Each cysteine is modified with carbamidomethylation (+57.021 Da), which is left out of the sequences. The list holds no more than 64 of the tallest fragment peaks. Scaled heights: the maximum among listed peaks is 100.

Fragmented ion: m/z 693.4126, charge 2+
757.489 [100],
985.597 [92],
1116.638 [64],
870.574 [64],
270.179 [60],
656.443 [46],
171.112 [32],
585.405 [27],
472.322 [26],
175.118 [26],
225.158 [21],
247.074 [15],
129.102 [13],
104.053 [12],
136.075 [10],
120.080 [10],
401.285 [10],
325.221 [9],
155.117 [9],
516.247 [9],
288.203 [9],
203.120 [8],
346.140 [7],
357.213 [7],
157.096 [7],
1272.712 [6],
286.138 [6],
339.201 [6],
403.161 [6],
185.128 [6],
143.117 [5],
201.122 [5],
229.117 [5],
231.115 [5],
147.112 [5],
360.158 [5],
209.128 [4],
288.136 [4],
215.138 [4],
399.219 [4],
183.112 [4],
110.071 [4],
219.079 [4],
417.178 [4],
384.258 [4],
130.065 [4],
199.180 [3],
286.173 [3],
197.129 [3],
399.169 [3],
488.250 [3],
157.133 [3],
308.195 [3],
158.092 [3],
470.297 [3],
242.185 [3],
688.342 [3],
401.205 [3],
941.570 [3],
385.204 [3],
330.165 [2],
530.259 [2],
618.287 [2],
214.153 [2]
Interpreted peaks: 104.053: M immonium, 129.102: int. GV-28, 143.117: a2, 157.096: int. GV, 157.133: int. AI-28, 158.092: y1-17, 171.112: b2, 175.118: y1, 185.128: int. AI, 197.129: int. LT-18, 201.122: int. DL-28, 203.120: int. VM-28, 215.138: int. LT, 219.079: int. MD-28, 229.117: int. DL, 231.115: int. VM, 242.185: a3, 247.074: int. MD, 270.179: b3, 286.173: int. LTA, 288.136: int. GVM, 288.203: y2, 330.165: int. DLT, 346.140: int. VMD, 357.213: int. TAIA, 360.158: int. MDL, 384.258: y3-17, 401.285: y3, 403.161: int. GVMD, 472.322: y4, 488.250: a5, 516.247: b5, 585.405: y5, 656.443: y6, 757.489: y7, 870.574: y8, 985.597: y9, 1116.638: y10
Candidates:
1. LGVMDLTAIALLR	99%
Mods: none | Formula: C62H112N16O17S | Matched intensity: 84% | Cleavages seen: 11 of 12 | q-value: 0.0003 | Order not fixed by the main ion series: L1-G2

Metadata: Proteins were subjected to digestion with trypsin. For these measurements the instrument was Q Exactive. The software merged each recognised isotope cluster into one peak at charge 1.